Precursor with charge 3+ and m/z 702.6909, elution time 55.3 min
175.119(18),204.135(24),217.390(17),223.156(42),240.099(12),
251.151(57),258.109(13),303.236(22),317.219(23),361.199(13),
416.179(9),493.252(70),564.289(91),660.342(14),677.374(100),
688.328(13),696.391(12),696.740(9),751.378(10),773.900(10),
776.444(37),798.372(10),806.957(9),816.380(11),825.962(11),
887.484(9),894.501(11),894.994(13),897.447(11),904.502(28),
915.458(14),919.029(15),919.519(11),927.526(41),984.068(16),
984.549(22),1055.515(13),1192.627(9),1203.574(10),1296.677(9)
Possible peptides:
1. SSGSGAGK(prop)GAVSAEQVIAGFNR (prob. 40%)
2. none of these (prob. 60%)
Interpreted peaks:
175.119(18) y1,204.135(24) ?,217.390(17) ?,223.156(42) ?,240.099(12) int. EQ-H2O,
251.151(57) ?,258.109(13) int. EQ,303.236(22) ?,317.219(23) ?,361.199(13) ?,
416.179(9) int. SAEQ,493.252(70) y4,564.289(91) y5,660.342(14) y6-NH3,677.374(100) y6,
688.328(13) b8,696.391(12) ?,696.740(9) ?,751.378(10) ?,773.900(10) ?,
776.444(37) y7,798.372(10) b10-H2O,806.957(9) ?,816.380(11) b10,825.962(11) ?,
887.484(9) ?,894.501(11) ?,894.994(13) ?,897.447(11) b11-H2O,904.502(28) y8,
915.458(14) b11,919.029(15) ?,919.519(11) ?,927.526(41) ?,984.068(16) ?,
984.549(22) ?,1055.515(13) b13-H2O,1192.627(9) ?,1203.574(10) ?,1296.677(9) ?

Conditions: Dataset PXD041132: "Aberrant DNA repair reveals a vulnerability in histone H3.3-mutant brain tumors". Origin (species): Homo sapiens. Sample details: run type: blank. For digestion, trypsin was used. The peptide ions were fragmented by HCD; the mass spectrometer was Q Exactive HF.